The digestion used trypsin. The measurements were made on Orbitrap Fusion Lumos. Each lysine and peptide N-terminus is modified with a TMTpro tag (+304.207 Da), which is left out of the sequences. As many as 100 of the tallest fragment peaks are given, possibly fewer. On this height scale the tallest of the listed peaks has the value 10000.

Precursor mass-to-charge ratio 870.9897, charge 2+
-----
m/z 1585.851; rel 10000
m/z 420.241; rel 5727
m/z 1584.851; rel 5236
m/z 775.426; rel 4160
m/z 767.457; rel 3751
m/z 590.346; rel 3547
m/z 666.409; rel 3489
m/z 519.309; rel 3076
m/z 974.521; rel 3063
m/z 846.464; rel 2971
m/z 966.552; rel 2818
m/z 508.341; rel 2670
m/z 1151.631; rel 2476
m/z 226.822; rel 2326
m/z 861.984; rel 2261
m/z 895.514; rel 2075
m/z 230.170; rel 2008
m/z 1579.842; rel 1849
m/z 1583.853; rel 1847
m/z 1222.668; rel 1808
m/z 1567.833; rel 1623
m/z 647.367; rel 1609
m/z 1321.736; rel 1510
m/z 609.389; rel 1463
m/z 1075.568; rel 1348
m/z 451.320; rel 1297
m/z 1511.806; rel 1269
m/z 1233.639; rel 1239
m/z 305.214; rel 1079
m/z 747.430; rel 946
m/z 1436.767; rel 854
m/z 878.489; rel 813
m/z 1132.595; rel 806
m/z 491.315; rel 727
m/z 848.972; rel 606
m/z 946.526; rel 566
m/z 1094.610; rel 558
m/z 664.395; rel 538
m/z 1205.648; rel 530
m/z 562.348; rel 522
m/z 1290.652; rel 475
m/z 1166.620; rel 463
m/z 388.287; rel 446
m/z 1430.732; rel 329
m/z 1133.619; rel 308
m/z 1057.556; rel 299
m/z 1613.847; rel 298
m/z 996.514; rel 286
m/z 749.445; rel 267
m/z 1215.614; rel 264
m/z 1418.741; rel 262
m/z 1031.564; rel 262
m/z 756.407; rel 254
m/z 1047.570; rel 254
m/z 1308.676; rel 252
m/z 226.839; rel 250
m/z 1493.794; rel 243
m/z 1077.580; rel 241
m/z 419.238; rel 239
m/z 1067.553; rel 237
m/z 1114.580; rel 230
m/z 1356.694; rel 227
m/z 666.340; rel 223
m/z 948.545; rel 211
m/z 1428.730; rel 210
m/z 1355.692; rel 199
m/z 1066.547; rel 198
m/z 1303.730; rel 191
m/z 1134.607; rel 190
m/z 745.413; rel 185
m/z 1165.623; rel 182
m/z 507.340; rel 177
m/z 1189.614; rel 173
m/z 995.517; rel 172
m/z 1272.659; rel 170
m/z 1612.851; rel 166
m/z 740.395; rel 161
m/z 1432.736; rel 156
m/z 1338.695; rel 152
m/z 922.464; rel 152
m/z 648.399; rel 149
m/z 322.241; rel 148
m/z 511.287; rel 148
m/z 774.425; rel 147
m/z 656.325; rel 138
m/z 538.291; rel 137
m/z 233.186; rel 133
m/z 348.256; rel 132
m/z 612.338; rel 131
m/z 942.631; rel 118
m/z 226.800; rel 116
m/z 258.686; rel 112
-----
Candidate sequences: {"DVAGQAQTGTGK": "firm"}
Modifications: only the fixed ones; Elemental formula: C61[13C]14H127N17[15N]4O25; Calculated monoisotopic mass: 1739.9663 Da; Mass error: -0.8 ppm; Intensity explained: 63%; Order not shown by the fragments: none
Fragment matches: 420.241 = b1; 775.426 = b5; 767.457 = y5; 590.346 = b3; 666.409 = y4; 519.309 = b2; 974.521 = b7; 846.464 = b6; 966.552 = y7; 508.341 = y2; 1151.631 = y9; 861.984 = precursor-H2O(2+); 895.514 = y6; 1222.668 = y10; 647.367 = b4; 1321.736 = y11; 609.389 = y3; 1075.568 = b8; 451.320 = y1; 1233.639 = b10; 305.214 = cleaved tag; 747.430 = a5; 878.489 = y6-NH3; 1132.595 = b9; 491.315 = a2; 946.526 = a7; 1094.610 = y8; 1205.648 = y10-NH3; 562.348 = a3; 1290.652 = b11; 1133.619 = y9-H2O; 1057.556 = b8-H2O; 749.445 = y5-H2O; 1047.570 = a8; 1077.580 = y8-NH3; 1114.580 = b9-H2O; 948.545 = y7-H2O; 1303.730 = y11-H2O; 1134.607 = y9-NH3; 1272.659 = b11-H2O; 648.399 = y4-H2O